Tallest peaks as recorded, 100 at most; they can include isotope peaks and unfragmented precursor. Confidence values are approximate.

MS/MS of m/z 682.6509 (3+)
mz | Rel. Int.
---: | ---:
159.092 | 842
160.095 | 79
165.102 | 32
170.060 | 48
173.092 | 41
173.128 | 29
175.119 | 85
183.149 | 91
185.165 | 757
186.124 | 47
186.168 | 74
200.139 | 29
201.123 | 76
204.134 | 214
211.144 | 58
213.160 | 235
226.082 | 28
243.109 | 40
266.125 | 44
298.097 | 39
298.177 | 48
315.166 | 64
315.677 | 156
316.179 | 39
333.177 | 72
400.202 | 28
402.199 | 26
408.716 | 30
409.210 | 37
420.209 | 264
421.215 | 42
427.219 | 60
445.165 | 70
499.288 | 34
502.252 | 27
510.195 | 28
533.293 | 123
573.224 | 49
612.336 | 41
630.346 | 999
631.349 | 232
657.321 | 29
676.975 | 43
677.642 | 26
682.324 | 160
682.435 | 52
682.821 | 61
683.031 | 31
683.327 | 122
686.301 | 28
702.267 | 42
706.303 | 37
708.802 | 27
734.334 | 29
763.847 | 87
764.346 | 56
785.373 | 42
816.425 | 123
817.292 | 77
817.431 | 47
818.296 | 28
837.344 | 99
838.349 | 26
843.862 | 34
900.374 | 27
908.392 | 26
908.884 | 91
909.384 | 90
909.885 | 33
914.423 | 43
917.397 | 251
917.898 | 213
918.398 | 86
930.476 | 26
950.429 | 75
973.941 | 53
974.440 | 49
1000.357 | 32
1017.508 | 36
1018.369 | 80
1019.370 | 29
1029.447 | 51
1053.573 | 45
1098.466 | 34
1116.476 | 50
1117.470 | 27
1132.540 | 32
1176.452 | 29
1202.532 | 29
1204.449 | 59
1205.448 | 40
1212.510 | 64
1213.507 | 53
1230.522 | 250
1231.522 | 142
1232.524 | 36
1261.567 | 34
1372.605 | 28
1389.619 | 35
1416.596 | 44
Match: VIFC(+57.02)HQEDSNWPLSEGK
Conf.: secure
Modified residues: carbamidomethylation on C4; Calculated mass: 2044.9313 Da; Error: -0.2 ppm; Share of listed intensity explained: 83%; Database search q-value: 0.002; Taxon: Homo sapiens; Precursor neutral mass: 2044.931 Da; Termini: one end was not made by the enzyme; Stretches of unproven order: none
Marked peaks: 204.13 [y_2 +GK], 333.18 [y_3 +E], 420.21 [y_4 +S], 533.29 [y_5 +L], 630.35 [y_6 +P], 315.68 [y_6²⁺], 816.43 [y_7 +W], 408.72 [y_7²⁺], 930.48 [y_8 +N], 1017.51 [y_9 +S], 1261.57 [y_11 +ED], 1389.62 [y_12 +Q], 763.85 [y_13²⁺ +H], 843.86 [y_14²⁺ +C(+57.02)], 917.40 [y_15²⁺ +F], 973.94 [y_16²⁺ +I], 213.16 [b_2 +VI], 657.32 [b_5 +FC(+57.02)H], 785.37 [b_6 +Q], 914.42 [b_7 +E], 1029.45 [b_8 +D], 1116.48 [b_9 +S], 1230.52 [b_10 +N], 1416.60 [b_11 +W], 708.80 [b_11²⁺], 950.43 [b_16²⁺], 186.12 [y_2-H2O], 315.17 [y_3-H2O], 402.20 [y_4-H2O], 612.34 [y_6-H2O], 400.20 [y_7-NH3²⁺], 1372.61 [y_12-NH3], 908.39 [y_15-H2O²⁺], 908.88 [y_15-NH3²⁺], 502.25 [b_4-H2O], 1098.47 [b_9-H2O], 1212.51 [b_10-H2O], 185.17 [a_2], 1202.53 [a_10], 676.98 [precursor-NH3³⁺], 173.13 [int(LS-CO)], 183.15 [int(PL-CO)], 201.12 [int(LS)], 211.14 [int(PL)], 266.13 [int(HQ)], 298.10 [int(C(+57.02)H)], 298.18 [int(PLS)], 427.22 [int(PLSE)], 445.17 [int(FC(+57.02)H)], 510.20 [int(HQED)], 573.22 [int(FC(+57.02)HQ)], 159.09 [imm. W], 160.10 [imm. W isotope], 186.17 [a_2 isotope], 316.18 [y_6²⁺ isotope], 421.22 [y_4 isotope], 631.35 [y_6 isotope], 764.35 [y_13²⁺ isotope], 817.43 [y_7 isotope], 909.38 [y_15-NH3²⁺ isotope], 909.89 [y_15-NH3²⁺ 2nd isotope], 917.90 [y_15²⁺ isotope], 918.40 [y_15²⁺ 2nd isotope], 974.44 [y_16²⁺ isotope], 1117.47 [b_9 isotope], 1213.51 [b_10-H2O isotope], 1231.52 [b_10 isotope], 1232.52 [b_10 2nd isotope]

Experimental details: This sample is of Homo sapiens origin. The sample: material: purified recombinant MRN complex with ATM and DNA; strain: Expi293F (expression host); treatment: BS3 crosslinking with 80 bp dsDNA, ATP and ATM; extract: in-gel trypsin digest. The digesting enzyme was trypsin. Instrument for these spectra: Orbitrap Exploris 480. Fragment m/z values are singly charged equivalents where a charge could be assigned, and as recorded otherwise.